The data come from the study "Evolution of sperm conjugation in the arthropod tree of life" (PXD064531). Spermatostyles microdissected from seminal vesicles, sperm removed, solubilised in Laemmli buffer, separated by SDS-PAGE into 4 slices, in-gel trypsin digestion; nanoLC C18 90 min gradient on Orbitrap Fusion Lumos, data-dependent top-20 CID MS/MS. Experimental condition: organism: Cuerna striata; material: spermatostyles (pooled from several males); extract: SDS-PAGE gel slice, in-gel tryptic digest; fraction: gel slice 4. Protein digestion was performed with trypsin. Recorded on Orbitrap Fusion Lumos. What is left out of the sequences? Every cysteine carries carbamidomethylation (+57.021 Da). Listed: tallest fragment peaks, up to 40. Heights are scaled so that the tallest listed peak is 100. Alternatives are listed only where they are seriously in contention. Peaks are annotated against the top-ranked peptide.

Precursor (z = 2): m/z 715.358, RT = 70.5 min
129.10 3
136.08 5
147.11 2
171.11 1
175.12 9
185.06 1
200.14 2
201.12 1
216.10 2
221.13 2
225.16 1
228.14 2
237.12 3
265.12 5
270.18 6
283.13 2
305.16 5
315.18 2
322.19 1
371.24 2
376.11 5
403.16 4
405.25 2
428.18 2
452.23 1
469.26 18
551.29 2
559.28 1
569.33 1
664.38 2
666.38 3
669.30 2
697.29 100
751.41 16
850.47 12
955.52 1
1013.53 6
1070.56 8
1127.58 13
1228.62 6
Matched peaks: 175.12: y1 +R, 551.29: y4 +QFT, 664.38: y5 +L, 751.41: y6 +S, 850.47: y7 +V, 1013.53: y8 +Y, 1070.56: y9 +G, 1127.58: y10 +G, 1228.62: y11 +T, 185.06: b2-NH3, 216.10: int TGG, 136.08: Y immonium
Interpretation: SNTGGYVSLQFTR, probability 98%
Chemical formula: C62H96N18O21
Monoisotopic mass: 1428.6997 Da
Explained intensity: 31%
Bond coverage: 9 of 12